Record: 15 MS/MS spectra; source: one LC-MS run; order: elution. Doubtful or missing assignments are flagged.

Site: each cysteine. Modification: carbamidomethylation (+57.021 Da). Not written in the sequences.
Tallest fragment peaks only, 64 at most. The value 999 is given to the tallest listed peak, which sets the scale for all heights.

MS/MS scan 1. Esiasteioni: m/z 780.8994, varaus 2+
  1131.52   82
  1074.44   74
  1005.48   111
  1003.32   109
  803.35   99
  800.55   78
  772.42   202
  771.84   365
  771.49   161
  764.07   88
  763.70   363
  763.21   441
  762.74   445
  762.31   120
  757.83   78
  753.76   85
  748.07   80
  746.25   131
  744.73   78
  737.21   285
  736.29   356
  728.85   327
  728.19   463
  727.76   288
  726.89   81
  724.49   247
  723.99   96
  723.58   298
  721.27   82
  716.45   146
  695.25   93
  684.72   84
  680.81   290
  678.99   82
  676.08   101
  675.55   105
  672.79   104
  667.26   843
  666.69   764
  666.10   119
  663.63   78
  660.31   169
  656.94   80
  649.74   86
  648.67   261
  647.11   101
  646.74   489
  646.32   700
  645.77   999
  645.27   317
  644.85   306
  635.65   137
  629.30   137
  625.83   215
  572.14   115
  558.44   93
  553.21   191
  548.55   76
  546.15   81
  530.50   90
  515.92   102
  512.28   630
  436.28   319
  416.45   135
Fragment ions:
416.45	y4
558.44	y6 +AA
629.30	y7 +A
771.49	y9 +AA
1131.52	y13
680.81	y15++ +KT
1003.32	b11
1074.44	b12 +A
771.84	parent-H2O++
Candidates, best first:
* AEKTDSSAAAAAAPATK - probable

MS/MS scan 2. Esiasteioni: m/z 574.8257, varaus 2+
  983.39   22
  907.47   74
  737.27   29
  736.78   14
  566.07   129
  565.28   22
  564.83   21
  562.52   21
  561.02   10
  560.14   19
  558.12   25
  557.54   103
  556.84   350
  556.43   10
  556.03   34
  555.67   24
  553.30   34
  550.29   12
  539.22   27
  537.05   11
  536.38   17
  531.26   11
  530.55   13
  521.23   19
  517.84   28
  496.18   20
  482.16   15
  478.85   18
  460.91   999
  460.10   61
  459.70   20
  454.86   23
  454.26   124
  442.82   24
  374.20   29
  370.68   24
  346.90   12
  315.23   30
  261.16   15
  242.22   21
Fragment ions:
553.30	y5
907.47	y9
454.26	y9++
242.22	b2 +LK
566.07	parent-H2O++
Candidates, best first:
* LKPAGEPPSPR - probable

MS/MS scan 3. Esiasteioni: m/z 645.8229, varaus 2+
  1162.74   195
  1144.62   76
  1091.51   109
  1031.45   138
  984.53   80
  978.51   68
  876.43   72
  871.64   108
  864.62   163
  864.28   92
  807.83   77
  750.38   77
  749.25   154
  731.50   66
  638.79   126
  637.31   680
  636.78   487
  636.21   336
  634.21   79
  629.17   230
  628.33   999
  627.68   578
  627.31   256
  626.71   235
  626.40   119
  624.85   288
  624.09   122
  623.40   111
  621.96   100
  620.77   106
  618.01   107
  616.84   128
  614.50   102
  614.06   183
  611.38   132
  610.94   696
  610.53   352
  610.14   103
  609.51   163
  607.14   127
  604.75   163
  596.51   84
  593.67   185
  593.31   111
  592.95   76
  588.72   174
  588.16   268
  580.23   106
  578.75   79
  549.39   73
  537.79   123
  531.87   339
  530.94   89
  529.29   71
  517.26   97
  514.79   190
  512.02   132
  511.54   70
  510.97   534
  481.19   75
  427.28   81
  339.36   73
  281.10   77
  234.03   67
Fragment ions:
549.39	y4
749.25	y6 +EA
864.62	y7 +D
1091.51	y9 +NI
1162.74	y10 +A
427.28	b4
871.64	b8
1031.45	b9 +C
731.50	y6-H2O
637.31	parent-H2O++
750.38	y6 isotope
Candidates, best first:
* KANIDEAECLK - confident

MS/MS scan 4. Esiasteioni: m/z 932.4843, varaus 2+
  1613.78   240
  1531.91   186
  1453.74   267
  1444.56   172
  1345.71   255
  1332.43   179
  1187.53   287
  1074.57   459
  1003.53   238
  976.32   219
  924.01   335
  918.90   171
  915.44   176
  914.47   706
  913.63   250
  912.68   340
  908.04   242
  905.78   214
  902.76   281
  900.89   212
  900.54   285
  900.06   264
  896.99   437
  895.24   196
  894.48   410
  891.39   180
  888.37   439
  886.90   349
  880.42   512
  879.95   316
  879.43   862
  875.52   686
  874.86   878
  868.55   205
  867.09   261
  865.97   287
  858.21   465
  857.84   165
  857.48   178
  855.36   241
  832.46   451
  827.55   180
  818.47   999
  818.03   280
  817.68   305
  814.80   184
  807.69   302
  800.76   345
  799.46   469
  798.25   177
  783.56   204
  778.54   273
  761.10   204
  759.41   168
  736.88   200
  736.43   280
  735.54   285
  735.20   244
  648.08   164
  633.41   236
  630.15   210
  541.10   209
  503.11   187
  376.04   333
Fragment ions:
630.15	y5
759.41	y6 +E
888.37	y7 +E
1003.53	y8 +D
1074.57	y9 +A
1187.53	y10 +I
1345.71	y12 +GT
1444.56	y13 +V
868.55	y15++ +YQ
976.32	b9
Candidates, best first:
* KYQVGTIADEEQAKQR - probable

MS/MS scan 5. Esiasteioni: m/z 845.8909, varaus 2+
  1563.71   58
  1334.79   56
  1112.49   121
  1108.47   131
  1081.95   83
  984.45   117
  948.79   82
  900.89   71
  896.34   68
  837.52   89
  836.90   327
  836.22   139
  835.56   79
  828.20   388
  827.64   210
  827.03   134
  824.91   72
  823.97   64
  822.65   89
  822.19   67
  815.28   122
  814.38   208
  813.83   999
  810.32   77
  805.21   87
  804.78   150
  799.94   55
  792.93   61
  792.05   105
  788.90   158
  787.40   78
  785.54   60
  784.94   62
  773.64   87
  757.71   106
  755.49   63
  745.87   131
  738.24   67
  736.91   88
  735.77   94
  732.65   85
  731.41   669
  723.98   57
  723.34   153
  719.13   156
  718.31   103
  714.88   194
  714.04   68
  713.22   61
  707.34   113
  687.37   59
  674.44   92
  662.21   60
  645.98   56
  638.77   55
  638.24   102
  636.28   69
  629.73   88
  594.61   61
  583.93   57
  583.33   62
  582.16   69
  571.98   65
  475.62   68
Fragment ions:
707.34	y5
822.19	y6 +D
1108.47	y9 +ATN
745.87	y12++ +RPE
755.49	b7
984.45	b9 +ND
1112.49	b10 +K
805.21	y6-NH3
636.28	b6-H2O
738.24	b7-NH3
836.90	parent-H2O++
Candidates, best first:
* SIRPEATNDKYSM(+15.99)Y - confident

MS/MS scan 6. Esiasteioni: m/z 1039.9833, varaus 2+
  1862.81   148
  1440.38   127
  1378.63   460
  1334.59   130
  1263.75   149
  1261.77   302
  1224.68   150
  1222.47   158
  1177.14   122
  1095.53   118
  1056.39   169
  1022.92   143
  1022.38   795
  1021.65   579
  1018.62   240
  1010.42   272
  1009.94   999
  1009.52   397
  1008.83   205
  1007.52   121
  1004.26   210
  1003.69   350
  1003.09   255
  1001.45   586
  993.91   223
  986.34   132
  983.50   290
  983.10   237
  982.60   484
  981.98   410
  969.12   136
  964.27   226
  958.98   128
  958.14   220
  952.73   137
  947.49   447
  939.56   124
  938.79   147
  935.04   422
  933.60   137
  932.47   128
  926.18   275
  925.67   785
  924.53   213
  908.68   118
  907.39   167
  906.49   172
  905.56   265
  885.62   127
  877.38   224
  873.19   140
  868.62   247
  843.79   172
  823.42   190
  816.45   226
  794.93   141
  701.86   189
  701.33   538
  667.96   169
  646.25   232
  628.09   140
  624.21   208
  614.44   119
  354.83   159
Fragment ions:
614.44	y6
701.33	y7 +S
816.45	y8 +D
1261.77	y12
646.25	b6
905.56	b9 +GDS
1263.75	b12 +MQV
1378.63	b13 +D
877.38	a9
906.49	b9 isotope
Candidates, best first:
* ASTEKEGDSMQVDSPAAVEK - probable

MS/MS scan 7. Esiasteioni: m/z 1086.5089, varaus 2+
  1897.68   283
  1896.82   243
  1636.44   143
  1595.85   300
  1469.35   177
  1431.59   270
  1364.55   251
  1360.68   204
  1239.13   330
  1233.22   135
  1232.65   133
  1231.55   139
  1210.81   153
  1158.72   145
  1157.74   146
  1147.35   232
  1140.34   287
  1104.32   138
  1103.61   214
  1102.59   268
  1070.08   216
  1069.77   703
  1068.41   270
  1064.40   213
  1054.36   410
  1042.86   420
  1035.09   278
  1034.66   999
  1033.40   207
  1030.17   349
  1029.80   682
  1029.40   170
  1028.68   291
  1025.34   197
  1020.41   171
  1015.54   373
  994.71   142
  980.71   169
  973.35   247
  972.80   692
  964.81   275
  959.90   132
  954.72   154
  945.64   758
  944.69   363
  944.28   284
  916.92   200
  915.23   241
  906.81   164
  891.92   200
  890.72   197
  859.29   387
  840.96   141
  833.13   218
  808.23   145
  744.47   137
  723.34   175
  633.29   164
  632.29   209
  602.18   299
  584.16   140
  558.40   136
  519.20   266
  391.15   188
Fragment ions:
391.15	y3 +DTR
519.20	y4 +K
632.29	y5 +I
944.69	y8 +PSQ
1015.54	y9 +A
1102.59	y10 +S
1231.55	y11 +E
1360.68	y12 +E
1431.59	y13 +A
1042.86	y19++
1896.82	b18
723.34	b7-H2O
1140.34	b11-NH3
1103.61	y10 isotope
1232.65	y11 isotope
1897.68	b18 isotope
Candidates, best first:
* SSNTTSYAEESAPSQIKDTR - confident

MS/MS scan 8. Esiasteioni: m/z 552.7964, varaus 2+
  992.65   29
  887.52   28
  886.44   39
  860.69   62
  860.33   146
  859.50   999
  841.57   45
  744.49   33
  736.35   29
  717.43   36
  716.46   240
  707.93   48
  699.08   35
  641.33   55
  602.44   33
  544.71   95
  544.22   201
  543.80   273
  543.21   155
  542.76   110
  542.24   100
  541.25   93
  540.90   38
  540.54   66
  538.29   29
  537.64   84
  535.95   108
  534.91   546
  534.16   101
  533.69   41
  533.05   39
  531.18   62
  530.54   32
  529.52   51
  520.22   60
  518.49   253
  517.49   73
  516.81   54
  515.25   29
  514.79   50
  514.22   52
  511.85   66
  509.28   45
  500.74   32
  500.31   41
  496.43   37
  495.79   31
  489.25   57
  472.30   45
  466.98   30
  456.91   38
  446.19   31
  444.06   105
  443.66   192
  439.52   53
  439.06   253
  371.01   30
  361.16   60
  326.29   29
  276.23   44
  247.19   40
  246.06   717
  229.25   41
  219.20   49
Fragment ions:
246.06	y2 +AR
489.25	y4 +KD
602.44	y5 +L
716.46	y6 +N
886.44	y8 +GI
443.66	y8++
219.20	b2 +SM
276.23	b3 +G
744.49	b7
859.50	b8 +D
229.25	y2-NH3
472.30	y4-NH3
841.57	b8-H2O
543.80	parent-H2O++
717.43	y6 isotope
860.33	b8 isotope
Candidates, best first:
* SMGINLKDAR - confident

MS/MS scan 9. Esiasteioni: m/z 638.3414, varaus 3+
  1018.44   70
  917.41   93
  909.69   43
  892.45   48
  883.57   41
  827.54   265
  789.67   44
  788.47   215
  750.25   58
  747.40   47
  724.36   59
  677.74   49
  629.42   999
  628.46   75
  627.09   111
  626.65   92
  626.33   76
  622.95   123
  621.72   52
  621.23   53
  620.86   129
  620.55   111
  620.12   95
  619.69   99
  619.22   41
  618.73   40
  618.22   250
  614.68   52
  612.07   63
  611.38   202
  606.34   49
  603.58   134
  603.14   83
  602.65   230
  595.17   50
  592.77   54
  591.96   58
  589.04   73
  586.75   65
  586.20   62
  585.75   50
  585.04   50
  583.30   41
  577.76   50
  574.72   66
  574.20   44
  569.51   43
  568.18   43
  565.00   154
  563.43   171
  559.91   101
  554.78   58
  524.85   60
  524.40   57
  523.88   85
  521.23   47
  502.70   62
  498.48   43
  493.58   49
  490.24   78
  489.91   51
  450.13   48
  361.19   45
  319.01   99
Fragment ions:
361.19	y3 +ADR
490.24	y4 +E
618.22	y5 +Q
788.47	y7 +GI
917.41	y8 +E
502.70	y9++ +S
559.91	y10++ +N
611.38	b6
724.36	b7 +I
909.69	b9 +AN
563.43	b11++ +SE
591.96	b12++ +G
789.67	y7 isotope
Candidates, best first:
* VGKNVIIANSEGIQEADR - confident

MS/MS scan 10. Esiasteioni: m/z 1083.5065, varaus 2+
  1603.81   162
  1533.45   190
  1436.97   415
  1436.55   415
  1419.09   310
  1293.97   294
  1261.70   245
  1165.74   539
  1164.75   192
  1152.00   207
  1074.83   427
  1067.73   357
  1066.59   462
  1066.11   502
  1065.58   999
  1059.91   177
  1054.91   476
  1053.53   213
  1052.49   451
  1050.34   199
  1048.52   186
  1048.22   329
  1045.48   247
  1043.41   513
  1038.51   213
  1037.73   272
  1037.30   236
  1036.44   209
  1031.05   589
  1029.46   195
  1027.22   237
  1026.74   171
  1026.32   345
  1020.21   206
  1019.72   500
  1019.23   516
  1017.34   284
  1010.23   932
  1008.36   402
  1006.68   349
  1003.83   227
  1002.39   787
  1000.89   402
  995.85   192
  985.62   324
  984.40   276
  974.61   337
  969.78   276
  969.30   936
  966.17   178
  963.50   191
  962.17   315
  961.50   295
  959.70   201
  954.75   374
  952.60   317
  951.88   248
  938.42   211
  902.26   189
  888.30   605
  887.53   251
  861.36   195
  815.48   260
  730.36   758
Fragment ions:
730.36	y7
1008.36	y9 +YD
1065.58	y10 +G
1164.75	y11 +V
961.50	y17++
1019.23	y18++ +D
887.53	b7
1002.39	b8 +D
1436.55	b12
1048.52	y10-NH3
984.40	b8-H2O
1533.45	b13-H2O
1074.83	parent-H2O++
Candidates, best first:
* EDEERLDDVGYDDVGGVRK - probable

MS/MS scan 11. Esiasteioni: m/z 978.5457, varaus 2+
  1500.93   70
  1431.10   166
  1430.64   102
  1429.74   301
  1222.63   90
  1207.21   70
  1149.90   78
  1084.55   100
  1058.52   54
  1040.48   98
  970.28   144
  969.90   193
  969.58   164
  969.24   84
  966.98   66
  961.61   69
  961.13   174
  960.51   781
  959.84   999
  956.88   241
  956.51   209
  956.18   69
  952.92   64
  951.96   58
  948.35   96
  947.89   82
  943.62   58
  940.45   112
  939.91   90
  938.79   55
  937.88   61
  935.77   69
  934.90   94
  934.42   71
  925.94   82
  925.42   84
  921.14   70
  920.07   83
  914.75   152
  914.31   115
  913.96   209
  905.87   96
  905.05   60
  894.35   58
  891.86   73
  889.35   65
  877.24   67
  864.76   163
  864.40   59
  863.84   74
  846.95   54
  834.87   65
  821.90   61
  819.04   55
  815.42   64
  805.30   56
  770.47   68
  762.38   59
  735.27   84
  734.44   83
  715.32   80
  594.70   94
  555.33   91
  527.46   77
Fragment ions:
555.33	y5
1429.74	y14
715.32	y14++
1500.93	y15 +A
527.46	b5
969.58	parent-H2O++
1430.64	y14 isotope
Candidates, best first:
* KLDVAPPSPQSPPSPPTLK - probable

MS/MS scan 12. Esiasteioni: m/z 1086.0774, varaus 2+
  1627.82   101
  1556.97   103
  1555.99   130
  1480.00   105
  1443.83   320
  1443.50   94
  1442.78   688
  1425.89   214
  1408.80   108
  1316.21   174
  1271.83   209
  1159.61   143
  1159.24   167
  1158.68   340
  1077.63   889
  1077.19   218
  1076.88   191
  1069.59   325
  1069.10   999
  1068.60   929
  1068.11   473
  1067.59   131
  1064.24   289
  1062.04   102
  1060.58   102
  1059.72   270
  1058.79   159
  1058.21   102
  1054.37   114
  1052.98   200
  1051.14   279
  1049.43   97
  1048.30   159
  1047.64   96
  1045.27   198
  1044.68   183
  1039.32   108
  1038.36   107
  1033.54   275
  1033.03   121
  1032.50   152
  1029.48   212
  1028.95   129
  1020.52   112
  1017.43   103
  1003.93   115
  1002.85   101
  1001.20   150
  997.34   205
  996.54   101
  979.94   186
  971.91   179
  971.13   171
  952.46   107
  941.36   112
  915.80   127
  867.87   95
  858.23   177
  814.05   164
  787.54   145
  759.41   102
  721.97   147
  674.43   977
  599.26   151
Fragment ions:
674.43	y6
787.54	y7 +I
1044.68	y10 +GTV
1158.68	y11 +N
1271.83	y12 +L
1442.78	y14 +GN
721.97	y14++
1555.99	y15 +I
814.05	y16++ +A
599.26	b6-NH3
996.54	b10-NH3
1077.19	parent-H2O++
1556.97	y15 isotope
Candidates, best first:
* QSAEEAIGNLNGTVIGKNTVR - probable

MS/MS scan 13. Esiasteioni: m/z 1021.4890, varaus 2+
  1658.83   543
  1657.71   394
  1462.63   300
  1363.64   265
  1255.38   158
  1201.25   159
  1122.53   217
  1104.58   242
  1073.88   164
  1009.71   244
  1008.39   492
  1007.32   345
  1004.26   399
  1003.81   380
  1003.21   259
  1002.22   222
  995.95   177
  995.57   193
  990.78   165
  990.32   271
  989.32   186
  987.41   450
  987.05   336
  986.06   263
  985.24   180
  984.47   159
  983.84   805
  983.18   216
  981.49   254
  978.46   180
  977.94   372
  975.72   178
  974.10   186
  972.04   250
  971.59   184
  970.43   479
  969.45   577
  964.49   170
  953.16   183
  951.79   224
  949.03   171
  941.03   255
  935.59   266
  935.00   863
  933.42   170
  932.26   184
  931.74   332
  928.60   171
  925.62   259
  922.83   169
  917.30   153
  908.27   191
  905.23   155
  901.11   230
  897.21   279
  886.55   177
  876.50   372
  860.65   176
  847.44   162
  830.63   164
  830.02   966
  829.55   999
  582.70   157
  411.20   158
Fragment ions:
969.45	y8
1657.71	y14
829.55	y14++
977.94	y17++ +SPI
Candidates, best first:
* SSPIPVVDDYPLNDEEPR - possible

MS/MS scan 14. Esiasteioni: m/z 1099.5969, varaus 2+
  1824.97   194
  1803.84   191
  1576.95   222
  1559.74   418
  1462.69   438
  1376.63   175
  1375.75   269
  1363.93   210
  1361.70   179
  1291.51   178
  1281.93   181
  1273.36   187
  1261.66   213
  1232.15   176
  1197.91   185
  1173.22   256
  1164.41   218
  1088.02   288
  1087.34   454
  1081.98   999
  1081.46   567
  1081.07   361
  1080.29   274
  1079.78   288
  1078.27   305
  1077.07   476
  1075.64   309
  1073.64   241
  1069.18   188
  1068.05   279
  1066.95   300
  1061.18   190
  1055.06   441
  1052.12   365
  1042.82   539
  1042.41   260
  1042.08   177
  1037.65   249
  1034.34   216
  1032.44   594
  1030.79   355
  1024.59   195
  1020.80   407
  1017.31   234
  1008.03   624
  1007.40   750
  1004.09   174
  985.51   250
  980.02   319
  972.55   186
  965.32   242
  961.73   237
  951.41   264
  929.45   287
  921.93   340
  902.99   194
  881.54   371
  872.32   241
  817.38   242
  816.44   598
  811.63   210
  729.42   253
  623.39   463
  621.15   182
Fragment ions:
729.42	y6
816.44	y7 +S
929.45	y8 +I
1261.66	y11 +GFQ
1375.75	y12 +N
1462.69	y13 +S
1803.84	y16 +EVI
1007.40	y18++ +PL
623.39	b6
1824.97	b17
817.38	y7 isotope
1376.63	y12 isotope
Candidates, best first:
* ALPLEVISNGFQISPEEARK - confident

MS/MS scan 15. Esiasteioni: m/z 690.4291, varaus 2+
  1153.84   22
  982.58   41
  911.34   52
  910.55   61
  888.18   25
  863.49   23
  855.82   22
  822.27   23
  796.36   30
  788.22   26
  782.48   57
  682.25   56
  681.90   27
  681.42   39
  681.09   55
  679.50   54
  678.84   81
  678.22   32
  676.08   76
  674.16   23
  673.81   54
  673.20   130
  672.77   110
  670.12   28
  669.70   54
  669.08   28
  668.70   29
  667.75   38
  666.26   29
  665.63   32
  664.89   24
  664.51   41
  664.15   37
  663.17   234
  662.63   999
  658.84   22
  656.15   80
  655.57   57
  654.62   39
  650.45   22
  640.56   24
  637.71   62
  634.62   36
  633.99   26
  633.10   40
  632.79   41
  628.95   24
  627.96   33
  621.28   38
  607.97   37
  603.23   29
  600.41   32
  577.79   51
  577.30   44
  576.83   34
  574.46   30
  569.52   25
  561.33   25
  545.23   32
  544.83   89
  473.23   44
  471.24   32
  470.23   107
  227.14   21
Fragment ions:
470.23	y4
569.52	y5 +V
782.48	y8 +GGV
227.14	b2 +LI
910.55	b9
471.24	y4 isotope
Candidates, best first:
* LIIEEGGVVPLLK - probable

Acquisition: The origin of the sample is Arabidopsis thaliana. Conditions of this sample: strain: Col-0; material: seedlings; time: 12 days growth; extract: Strep-Tactin affinity purification of TST-AGO1 complexes. The peptides come from proteins digested with trypsin. Spectra from Orbitrap Fusion, fragmentation method CID. Expect fragment mass errors of up to 0.5 m/z.